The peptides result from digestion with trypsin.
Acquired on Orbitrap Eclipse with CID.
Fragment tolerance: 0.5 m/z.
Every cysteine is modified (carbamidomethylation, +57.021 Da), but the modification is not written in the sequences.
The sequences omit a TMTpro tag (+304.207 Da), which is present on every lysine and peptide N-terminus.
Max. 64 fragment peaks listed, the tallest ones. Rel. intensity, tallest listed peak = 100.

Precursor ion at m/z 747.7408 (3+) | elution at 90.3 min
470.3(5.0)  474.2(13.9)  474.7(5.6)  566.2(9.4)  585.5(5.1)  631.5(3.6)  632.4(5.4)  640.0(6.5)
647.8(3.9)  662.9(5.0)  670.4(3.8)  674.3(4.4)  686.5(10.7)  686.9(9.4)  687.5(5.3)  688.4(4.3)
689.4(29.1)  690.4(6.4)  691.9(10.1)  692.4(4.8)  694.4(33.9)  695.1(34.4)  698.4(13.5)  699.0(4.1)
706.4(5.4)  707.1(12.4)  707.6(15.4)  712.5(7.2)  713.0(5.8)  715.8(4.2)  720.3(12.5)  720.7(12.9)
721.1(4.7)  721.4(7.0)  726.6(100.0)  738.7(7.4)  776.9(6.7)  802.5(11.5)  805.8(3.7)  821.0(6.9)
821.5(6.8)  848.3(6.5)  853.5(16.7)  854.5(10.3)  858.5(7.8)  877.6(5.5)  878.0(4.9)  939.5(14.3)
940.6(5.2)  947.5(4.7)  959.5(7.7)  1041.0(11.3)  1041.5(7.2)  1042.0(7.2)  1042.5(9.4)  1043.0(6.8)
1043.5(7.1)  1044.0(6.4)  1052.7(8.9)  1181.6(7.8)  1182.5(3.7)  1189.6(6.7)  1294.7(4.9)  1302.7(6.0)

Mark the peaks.
632.4 is y5, 689.4 is y6 +G, 802.5 is y7 +L, 939.5 is y8 +H, 470.3 is y8(2+), 1052.7 is y9 +I, 1181.6 is y10 +E, 1294.7 is y11 +L, 647.8 is y11(2+), 566.2 is b2 +M[Oxidation]N, 848.3 is b5 +PGQ, 947.5 is b6 +V, 474.2 is b6(2+), 1189.6 is b8 +LE, 1302.7 is b9 +I, 720.7 is b10(2+) +H, 776.9 is b11(2+) +L, 1042.5 is b7-H2O, 690.4 is y6 isotope, 940.6 is y8 isotope, 1182.5 is y10 isotope

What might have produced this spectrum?
1. M[Oxidation]NPGQVLEIHLGWLASR (confident, 99%)